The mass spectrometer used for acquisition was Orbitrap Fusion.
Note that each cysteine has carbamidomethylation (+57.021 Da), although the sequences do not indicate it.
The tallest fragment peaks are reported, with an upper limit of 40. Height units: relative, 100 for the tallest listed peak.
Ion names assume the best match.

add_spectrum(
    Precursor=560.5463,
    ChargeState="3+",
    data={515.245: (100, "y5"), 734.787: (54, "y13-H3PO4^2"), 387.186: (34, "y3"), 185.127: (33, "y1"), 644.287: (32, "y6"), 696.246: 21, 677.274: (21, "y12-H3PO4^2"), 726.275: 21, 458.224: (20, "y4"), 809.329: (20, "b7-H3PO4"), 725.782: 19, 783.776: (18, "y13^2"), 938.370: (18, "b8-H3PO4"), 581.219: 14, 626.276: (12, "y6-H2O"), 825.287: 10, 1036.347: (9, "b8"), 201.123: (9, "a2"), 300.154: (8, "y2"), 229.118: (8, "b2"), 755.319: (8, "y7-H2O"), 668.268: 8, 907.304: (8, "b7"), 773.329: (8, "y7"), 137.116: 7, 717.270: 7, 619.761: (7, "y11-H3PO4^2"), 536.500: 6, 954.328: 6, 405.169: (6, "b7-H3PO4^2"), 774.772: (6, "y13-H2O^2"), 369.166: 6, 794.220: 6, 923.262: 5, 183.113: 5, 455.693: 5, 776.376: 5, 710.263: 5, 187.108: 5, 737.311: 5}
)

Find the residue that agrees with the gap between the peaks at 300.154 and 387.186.
Here the gap is 87.032, a match for serine (S) with its residue mass of 87.032.

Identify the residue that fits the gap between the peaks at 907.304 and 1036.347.
The difference is 129.043, which corresponds to glutamate (E), residue mass 129.043.

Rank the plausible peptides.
{"IDDR(+10.01)DS(+79.97)DEEGASDR(+10.01)": "99%"}

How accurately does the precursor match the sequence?
By calculation the m/z is 560.5480, which means an error of -3.1 ppm.

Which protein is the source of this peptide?
ATP-dependent RNA helicase DDX54 (DDX54, Q8TDD1), residues 777 to 790.

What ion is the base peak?
Ion y5 is the peak at m/z 515.245: the last 5 residues (GASDR), charge 1+.